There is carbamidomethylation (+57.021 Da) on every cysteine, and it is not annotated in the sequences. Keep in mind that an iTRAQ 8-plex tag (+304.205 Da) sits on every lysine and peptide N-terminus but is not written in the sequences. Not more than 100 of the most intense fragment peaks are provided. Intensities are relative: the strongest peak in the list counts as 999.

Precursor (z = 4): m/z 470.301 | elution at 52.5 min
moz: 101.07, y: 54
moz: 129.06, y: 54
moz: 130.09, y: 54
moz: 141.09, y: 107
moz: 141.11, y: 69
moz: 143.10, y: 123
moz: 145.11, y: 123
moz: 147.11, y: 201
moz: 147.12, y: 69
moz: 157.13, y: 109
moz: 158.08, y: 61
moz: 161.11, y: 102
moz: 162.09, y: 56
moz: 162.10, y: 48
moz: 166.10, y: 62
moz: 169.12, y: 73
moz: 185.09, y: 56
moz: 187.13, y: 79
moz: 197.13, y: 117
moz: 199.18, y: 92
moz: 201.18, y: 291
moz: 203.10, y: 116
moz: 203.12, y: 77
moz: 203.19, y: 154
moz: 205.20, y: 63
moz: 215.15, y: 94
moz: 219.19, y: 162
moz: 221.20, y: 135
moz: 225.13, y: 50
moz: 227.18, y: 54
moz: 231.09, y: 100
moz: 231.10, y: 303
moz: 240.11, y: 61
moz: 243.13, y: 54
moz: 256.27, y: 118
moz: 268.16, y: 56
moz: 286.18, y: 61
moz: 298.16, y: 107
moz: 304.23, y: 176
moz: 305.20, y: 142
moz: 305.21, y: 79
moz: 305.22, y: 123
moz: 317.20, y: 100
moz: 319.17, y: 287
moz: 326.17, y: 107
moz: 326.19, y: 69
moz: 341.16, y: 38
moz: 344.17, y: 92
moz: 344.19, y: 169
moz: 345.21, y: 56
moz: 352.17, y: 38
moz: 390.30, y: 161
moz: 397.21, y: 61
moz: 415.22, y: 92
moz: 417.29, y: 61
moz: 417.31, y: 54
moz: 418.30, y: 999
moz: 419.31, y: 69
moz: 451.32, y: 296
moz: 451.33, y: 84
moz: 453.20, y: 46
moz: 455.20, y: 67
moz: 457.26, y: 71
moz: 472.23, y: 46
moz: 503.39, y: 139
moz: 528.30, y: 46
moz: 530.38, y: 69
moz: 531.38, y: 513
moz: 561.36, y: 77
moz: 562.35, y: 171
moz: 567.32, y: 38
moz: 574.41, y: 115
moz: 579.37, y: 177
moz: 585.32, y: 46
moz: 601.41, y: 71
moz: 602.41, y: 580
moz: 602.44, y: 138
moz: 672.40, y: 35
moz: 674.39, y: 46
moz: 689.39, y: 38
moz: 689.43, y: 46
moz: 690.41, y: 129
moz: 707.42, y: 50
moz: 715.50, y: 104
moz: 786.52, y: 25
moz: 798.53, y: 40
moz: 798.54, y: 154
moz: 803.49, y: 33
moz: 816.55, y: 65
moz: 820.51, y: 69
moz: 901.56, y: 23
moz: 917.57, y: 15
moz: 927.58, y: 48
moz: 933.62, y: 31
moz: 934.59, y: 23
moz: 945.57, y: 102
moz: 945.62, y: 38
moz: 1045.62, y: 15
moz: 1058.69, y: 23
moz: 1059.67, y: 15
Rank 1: LLAITELLQQK 99%
PTMs: only the fixed ones; Chemical formula: C72[13C]14H152N20[15N]2O23; Calculated mass: 1877.1811 Da; Matched intensity: 39%; Taxon: Mus musculus
Peaks accounted for:
451.32: y1
579.37: y2
820.51: y4
418.30: b1
531.38: b2
602.41: b3
715.50: b4
816.55: b5
945.57: b6
561.36: y2-H2O
562.35: y2-NH3
690.41: y3-NH3
803.49: y4-NH3
1045.62: y6-NH3
798.54: b5-H2O
927.58: b6-H2O
390.30: a1
503.39: a2
574.41: a3
415.22: AITE internal
457.26: ITEL internal
305.21: tag ion

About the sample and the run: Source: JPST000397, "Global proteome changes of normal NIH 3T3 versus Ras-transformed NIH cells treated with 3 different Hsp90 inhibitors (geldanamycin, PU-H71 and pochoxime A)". The biological material was derived from Mus musculus. Experimental condition: material: cultured fibroblast cells; time: 24 h treatment; medium: DMEM with 10% fetal bovine serum; mixed in run: normal NIH-3T3 and Ras-transformed NIH-3T3 cells treated with vehicle (DMSO), geldanamycin, PU-H71 or pochoxime A. The peptides result from digestion with trypsin. Recorded on TripleTOF 5600.